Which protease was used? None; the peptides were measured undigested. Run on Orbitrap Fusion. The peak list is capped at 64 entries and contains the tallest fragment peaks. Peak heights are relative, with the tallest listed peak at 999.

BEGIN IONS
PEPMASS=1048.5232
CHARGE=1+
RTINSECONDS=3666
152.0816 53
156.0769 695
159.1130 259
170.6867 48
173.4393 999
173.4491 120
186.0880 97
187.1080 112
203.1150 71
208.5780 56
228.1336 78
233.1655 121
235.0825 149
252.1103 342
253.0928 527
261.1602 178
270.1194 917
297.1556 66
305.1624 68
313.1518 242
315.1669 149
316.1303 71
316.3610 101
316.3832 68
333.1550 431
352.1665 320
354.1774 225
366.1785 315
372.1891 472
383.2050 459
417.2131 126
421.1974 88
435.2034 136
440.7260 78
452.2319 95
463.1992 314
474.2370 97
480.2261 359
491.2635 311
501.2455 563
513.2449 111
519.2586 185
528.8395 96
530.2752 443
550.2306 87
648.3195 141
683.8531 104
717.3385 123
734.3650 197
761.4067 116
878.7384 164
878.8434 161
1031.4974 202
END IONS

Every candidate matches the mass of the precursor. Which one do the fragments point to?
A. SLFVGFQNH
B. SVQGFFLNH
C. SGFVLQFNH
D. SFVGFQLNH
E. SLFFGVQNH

Option B.

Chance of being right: 0.99
Fragment assignments: 156.0769 = y1, 159.1130 = a2, 186.0880 = internal QG, 187.1080 = b2, 228.1336 = internal VQ, 233.1655 = internal FL-CO, 252.1103 = y2-H2O, 261.1602 = internal FL, 270.1194 = y2, 315.1669 = b3, 333.1550 = internal QGF, 352.1665 = internal GFF, 354.1774 = b4-H2O, 372.1891 = b4, 383.2050 = y3, 480.2261 = internal QGFF, 491.2635 = a5, 501.2455 = b5-H2O, 513.2449 = y4-NH3, 519.2586 = b5, 530.2752 = y4, 648.3195 = b6-H2O, 717.3385 = y6-NH3, 734.3650 = y6, 761.4067 = b7-H2O, 1031.4974 = precursor-NH3